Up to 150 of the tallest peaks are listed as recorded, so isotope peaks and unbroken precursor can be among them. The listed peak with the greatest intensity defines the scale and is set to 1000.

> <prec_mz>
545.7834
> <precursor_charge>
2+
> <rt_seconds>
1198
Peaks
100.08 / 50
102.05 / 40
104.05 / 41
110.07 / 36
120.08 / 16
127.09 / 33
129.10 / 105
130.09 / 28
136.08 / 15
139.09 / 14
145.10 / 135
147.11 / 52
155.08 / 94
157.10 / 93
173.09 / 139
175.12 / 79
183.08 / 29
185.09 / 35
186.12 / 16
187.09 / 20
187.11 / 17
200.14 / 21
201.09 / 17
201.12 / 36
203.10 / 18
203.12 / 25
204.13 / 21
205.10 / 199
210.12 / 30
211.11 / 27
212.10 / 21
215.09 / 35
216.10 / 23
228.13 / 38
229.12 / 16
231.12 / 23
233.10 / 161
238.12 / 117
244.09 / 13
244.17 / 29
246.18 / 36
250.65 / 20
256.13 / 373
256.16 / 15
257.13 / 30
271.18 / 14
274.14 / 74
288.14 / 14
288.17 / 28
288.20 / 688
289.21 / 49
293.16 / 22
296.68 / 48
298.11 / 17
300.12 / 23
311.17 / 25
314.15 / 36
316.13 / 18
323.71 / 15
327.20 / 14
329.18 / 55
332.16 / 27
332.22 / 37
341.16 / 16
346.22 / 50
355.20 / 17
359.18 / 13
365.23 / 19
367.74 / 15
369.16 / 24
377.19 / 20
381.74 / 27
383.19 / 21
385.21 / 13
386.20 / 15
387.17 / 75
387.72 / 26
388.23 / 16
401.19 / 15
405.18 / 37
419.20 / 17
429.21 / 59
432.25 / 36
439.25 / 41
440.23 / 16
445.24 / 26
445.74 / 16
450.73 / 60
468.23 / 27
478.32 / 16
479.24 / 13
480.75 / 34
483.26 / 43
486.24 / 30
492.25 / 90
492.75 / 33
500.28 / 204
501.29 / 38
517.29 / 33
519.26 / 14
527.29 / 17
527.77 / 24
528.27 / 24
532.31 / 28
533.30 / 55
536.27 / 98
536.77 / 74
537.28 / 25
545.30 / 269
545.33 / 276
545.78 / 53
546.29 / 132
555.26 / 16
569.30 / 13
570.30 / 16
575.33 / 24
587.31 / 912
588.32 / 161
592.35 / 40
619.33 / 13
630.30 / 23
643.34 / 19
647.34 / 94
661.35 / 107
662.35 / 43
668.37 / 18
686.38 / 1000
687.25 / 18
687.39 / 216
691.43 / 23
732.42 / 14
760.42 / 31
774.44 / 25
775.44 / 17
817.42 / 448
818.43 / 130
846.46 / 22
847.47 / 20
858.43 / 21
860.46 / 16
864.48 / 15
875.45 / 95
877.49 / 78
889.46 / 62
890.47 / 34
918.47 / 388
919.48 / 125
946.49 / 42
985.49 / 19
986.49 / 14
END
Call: ATTMVSPDIR (0.99)
Theoretical neutral mass: 1089.5488 Da; Error: +3.1 ppm; Share of listed intensity explained: 62%; Protein match: UDP-N-acetylglucosamine 1-carboxyvinyltransferase (murA, F0REH6); Protein positions: 381-390
Ions assigned: Imm-M 104.05 | a2 145.10 | b2-H2O 155.08 | int. SP-CO 157.10 | b2 173.09 | y1 175.12 | int. SP 185.09 | int. VS 187.11 | int. DI-CO 201.12 | int. TT 203.10 | int. MV-CO 203.12 | int. TM-CO 205.10 | int. TM-H2O 215.09 | int. DI 229.12 | int. MV 231.12 | int. TM 233.10 | b3-H2O 256.13 | b3-H2O 13C 257.13 | y2-NH3 271.18 | b3 274.14 | y2 288.20 | y2 13C 289.21 | int. SPD 300.12 | int. TMV-H2O 314.15 | int. TMV 332.16 | a4 377.19 | y3-NH3 386.20 | b4-H2O 387.17 | b4 405.18 | int. TMVS 419.20 | y8-H2O 2+ 450.73 | y4-NH3 483.26 | b5-H2O 486.24 | y4 500.28 | y4 13C 501.29 | precursor 2+ 545.78 | y5-H2O 569.30 | y5 587.31 | y5 13C 588.32 | y6 686.38 | y6 13C 687.39 | y7 817.42 | y7 13C 818.43 | y8 918.47 | y8 13C 919.48
Another precursor seems to contribute: KVHINVADINTGEVK (3+, m/z 546.31): y1 147.11 | y2 246.18 | y4 432.25 | y5 533.30 | b5 592.35 | y6 647.34 | b6 691.43 | y7 760.42 | y8 875.45 | b8 877.49 | y9 946.49

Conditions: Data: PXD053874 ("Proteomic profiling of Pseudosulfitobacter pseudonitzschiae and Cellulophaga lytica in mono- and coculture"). The study covers Cellulophaga lytica and Pseudosulfitobacter pseudonitzschiae. Conditions of this sample: material: cells from agar colonies; medium: RMAR agar (1.2% agar). Proteolysis: trypsin. The spectra come from Orbitrap Exploris 480, and fragmentation was by HCD.